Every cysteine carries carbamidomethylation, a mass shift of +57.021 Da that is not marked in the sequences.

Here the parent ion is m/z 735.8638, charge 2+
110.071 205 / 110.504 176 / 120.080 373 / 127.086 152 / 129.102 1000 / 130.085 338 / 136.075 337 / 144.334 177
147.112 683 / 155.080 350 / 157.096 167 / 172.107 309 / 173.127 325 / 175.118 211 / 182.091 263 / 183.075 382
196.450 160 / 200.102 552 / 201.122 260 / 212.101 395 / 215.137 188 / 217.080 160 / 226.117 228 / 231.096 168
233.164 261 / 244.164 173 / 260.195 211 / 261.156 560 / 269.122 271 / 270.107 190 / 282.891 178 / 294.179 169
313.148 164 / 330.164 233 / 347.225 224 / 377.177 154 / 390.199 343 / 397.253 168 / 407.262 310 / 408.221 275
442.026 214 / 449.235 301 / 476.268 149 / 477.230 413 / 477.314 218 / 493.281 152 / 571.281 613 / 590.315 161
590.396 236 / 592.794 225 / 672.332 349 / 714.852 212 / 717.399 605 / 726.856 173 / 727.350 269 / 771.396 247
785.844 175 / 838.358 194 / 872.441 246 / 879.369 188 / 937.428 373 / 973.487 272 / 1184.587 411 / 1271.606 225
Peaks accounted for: 147.112 [y1 +K], 261.156 [y2 +N], 408.221 [y3 +F], 571.281 [y4 +Y], 771.396 [y6 +TV], 872.441 [y7 +T], 973.487 [y8 +T], 1184.587 [y10 +PN], 592.794 [y10 2+], 1271.606 [y11 +S], 200.102 [b2 +QA], 129.102 [y1-H2O], 130.085 [y1-NH3], 182.091 [b2-H2O], 183.075 [b2-NH3], 269.122 [b3-H2O], 270.107 [b3-NH3], 172.107 [a2], 726.856 [precursor-H2O 2+], 727.350 [precursor-NH3 2+], 313.148 [int PNT], 120.080 [imm F], 136.075 [imm Y]
Best hit: QASPNTTTVYFNK [0.99]
Mods: none
Elemental formula: C65H99N17O22
Error: -1.4 ppm
Matched intensity: 46%
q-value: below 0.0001
From protein: Sideroflexin-3 (SFXN3, A0A671YSX9)
Residues: 406-418
Species: Sparus aurata

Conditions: Source species: Sparus aurata. Sample details: material: skin mucus; treatment: hypoxia. The sample was digested using trypsin. Which instrument? Q Exactive.